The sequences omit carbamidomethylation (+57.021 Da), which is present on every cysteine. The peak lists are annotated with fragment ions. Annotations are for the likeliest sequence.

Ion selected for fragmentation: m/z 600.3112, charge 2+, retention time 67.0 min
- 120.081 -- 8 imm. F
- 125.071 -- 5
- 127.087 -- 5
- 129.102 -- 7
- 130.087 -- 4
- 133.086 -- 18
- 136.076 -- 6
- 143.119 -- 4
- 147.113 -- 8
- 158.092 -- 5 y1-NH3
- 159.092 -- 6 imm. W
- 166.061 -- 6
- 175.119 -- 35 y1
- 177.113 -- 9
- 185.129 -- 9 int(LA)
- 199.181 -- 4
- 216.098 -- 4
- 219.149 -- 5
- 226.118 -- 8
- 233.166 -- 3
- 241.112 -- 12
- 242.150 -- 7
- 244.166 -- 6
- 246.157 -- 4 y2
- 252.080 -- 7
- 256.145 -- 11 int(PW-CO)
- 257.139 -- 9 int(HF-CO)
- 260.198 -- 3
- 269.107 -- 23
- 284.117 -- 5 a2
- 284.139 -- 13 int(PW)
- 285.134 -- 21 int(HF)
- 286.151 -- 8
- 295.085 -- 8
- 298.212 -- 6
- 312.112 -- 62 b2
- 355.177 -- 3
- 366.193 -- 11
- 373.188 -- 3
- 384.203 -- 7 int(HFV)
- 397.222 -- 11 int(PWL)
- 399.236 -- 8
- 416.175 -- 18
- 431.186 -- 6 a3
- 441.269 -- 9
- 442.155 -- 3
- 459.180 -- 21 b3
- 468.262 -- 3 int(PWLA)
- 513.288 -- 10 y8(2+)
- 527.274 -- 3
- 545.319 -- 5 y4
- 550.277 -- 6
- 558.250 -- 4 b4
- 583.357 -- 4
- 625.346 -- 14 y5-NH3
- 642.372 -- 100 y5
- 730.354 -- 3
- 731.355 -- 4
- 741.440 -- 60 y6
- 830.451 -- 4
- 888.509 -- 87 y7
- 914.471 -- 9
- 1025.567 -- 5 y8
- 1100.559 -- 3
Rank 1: [+43.0058]-MHFVPWLAR, firm
Modified residues: carbamylation on the N-terminus; Elemental formula: C57H82N16O11S; Mass error: +0.7 ppm; Share of listed intensity explained: 66%; Cleavages seen: 7 of 8; Neutral mass: 1198.608 Da; Order not fixed by the main ion series: W6-L7

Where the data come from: Organism: Homo sapiens. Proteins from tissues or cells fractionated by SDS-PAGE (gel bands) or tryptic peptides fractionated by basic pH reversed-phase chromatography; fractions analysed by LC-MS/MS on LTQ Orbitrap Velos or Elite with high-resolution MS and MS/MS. Sample details: clinical group: histologically normal; time: adult; material: CD4+ T cells; extract: basic reversed-phase peptide fractionation; method: basic reversed-phase fractionation, LTQ Orbitrap Elite; fraction: 03. The proteins were cleaved with trypsin. The method of fragmentation was HCD.